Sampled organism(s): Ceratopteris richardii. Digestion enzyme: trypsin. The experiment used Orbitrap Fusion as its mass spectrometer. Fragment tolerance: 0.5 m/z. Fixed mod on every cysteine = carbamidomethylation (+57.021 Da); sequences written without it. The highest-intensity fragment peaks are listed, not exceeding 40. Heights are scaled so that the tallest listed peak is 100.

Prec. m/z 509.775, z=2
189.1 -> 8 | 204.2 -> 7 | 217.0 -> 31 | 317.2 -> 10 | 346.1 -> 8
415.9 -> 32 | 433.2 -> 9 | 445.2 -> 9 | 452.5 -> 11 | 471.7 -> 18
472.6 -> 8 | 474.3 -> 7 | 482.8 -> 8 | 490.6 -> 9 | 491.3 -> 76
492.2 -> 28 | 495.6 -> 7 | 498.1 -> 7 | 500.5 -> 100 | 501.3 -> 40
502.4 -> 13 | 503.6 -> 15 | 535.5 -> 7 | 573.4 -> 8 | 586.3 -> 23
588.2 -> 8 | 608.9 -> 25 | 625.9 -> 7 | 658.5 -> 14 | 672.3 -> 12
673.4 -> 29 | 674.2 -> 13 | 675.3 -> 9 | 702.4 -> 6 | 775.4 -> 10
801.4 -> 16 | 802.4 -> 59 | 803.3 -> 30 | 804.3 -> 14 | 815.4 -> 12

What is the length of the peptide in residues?
10 residues long.

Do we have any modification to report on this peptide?
The answer is no.

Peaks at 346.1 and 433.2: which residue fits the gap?
The peaks are 87.1 apart, matching serine (S) with residue mass 87.0.

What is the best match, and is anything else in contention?
TDESGIVLGK
Est. probability: 99%

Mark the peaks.
189.1 (a2), 204.2 (y2), 217.0 (b2), 317.2 (y3), 346.1 (b3), 433.2 (b4), 500.5 (precursor-H2O++), 586.3 (y6), 673.4 (y7), 674.2 (y7 13C), 702.4 (b7), 802.4 (y8), 803.3 (y8 13C), 815.4 (b8)